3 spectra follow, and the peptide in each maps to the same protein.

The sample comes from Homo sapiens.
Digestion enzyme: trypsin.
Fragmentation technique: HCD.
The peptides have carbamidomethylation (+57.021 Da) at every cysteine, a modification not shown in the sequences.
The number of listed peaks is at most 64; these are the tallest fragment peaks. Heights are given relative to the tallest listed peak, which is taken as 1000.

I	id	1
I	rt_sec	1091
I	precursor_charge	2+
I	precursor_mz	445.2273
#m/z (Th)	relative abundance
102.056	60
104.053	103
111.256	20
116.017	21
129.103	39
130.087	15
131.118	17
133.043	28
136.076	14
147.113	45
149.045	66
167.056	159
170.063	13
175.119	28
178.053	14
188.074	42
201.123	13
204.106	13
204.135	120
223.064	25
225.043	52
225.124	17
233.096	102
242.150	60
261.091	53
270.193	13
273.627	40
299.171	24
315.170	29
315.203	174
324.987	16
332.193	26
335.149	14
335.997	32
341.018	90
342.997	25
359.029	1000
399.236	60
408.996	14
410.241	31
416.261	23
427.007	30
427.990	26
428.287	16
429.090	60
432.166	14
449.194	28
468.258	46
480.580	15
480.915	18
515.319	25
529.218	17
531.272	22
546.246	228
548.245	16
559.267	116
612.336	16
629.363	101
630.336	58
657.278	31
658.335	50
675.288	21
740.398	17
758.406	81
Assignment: MENSLPAK
Confidence: high
Peak identities: y3 (315.203) | imm(M) (104.053) | a2 (233.096) | y6 (629.363) | y7 (758.406) | imm(E) (102.056) | b2 (261.091) | y1 (147.113) | y1-H2O (129.103) | internal-NSL (315.170) | y5 (515.319) | y7-H2O (740.398) | y6-NH3 (612.336) | y4 (428.287) | y1-NH3 (130.087) | y2-NH3 (201.123)

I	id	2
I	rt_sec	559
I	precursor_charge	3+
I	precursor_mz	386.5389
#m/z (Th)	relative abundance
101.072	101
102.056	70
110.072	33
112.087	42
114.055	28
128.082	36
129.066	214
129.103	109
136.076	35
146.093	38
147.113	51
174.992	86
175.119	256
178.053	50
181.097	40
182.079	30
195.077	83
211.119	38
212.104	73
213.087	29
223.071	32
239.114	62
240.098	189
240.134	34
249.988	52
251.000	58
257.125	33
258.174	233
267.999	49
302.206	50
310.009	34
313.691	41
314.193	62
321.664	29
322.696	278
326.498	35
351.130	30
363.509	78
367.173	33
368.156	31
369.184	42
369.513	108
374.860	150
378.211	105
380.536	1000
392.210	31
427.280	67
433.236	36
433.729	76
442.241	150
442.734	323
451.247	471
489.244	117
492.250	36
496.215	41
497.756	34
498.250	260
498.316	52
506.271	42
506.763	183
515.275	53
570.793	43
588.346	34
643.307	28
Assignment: QQQEEALRR
Confidence: high
Peak identities: prec-H2O^3+ (380.536) | y7^2+ (451.247) | y7-NH3^2+ (442.734) | y5^2+ (322.696) | y1 (175.119) | y4^2+ (258.174) | b2-NH3 (240.098) | y8-NH3^2+ (506.763) | y7-H2O^2+ (442.241) | y6-H2O^2+ (378.211) | a1 (101.072) | imm(E) (102.056) | y3-NH3 (427.280) | b2-H2O (239.114) | y2-NH3 (314.193) | y8^2+ (515.275) | y4-NH3 (498.316) | imm(R-NH3) (112.087) | y8-H2O^2+ (506.271) | b4-H2O (496.215) | y5-H2O^2+ (313.691) | b8^2+ (492.250) | b3-H2O (367.173) | b2 (257.125) | b3-NH3 (368.156)

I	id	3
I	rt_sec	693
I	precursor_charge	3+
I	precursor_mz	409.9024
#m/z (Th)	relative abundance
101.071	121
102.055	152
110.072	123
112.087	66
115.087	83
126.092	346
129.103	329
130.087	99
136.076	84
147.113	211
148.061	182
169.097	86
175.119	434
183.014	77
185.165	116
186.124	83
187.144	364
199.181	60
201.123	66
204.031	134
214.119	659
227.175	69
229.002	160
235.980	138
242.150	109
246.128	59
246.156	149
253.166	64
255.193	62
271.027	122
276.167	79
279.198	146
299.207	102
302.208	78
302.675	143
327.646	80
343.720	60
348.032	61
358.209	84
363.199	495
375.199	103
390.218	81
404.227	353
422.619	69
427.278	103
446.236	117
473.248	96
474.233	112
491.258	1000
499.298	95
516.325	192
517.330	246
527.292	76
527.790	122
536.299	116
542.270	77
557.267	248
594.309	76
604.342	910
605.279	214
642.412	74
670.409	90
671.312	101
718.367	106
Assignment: RQQEEILRR
Confidence: fairly high
Peak identities: y1 (175.119) | prec-NH3^3+ (404.227) | imm(E) (102.055) | y4^2+ (279.198) | y8-NH3^2+ (527.790) | imm(Q) (101.071) | y8^2+ (536.299) | y3-NH3 (427.278) | b5 (671.312) | b5-NH3^2+ (327.646) | b4 (542.270) | b8^2+ (527.292) | imm(R-NH3) (112.087) | y5^2+ (343.720)

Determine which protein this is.
GRB10-interacting GYF protein 2 (GIGYF2, Q6Y7W6).

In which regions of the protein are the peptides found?
MENSLPAK (414-421), RQQEEILRR (763-771), QQQEEALRR (814-822).

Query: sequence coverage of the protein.
2% (26 of 1299 residues).